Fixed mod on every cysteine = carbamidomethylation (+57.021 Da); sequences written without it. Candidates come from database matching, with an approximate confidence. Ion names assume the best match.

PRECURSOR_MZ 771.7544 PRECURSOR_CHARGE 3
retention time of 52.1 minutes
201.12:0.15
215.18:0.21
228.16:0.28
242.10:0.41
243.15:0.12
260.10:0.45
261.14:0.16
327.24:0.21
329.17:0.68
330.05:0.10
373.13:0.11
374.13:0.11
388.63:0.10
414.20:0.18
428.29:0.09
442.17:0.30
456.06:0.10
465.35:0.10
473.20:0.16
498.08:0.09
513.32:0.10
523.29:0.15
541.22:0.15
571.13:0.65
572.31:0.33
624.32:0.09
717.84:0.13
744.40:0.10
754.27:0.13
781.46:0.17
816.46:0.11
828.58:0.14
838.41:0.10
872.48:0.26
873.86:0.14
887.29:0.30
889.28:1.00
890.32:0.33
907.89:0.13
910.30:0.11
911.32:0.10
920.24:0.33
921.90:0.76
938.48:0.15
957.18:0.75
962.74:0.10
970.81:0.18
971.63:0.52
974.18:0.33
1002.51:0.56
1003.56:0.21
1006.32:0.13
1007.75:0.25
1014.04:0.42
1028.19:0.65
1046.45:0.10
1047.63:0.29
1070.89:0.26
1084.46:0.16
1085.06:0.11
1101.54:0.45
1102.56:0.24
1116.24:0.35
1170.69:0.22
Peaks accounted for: 921.90 is b16 2+, 571.13 is b5, 260.10 is y2, 242.10 is a2 or y2-H2O, 872.48 is y15 2+, 1170.69 is b10, 781.46 is b7, 1084.46 is b19 2+, 828.58 is b14 2+, 373.13 is y3, 910.30 is b8, 456.06 is b4 or b8 2+, 465.35 is y8 2+, 428.29 is a4
Assignment: IREGDPLEIFVDRDGEVILK
Match probability: 0.99
Modifications: none; Monoisotopic mass: 2312.2376 Da; Backbone bonds with an ion: 10 of 19; Protein: Stage V sporulation protein T (spoVT, P37554); Residues: 28-47; Species: Bacillus subtilis; Neutral mass: 2312.241 Da; Order not shown by the fragments: I1-D5, P6-L7, I9-F10, V11-D12, R13-D14, G15-E16

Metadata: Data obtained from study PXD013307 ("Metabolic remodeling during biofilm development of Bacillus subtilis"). The sample was sourced from Bacillus subtilis subsp. subtilis NCIB 3610 = ATCC 6051 = DSM 10. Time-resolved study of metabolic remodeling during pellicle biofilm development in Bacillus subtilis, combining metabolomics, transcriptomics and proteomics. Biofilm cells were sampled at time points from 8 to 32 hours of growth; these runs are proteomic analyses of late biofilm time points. Sample conditions: strain: NCIB 3610; material: pellicle biofilm cells; time: 32 h. Digestion enzyme: trypsin. Fragmentation = HCD. The fragment scans are low resolution (about ±0.5 m/z).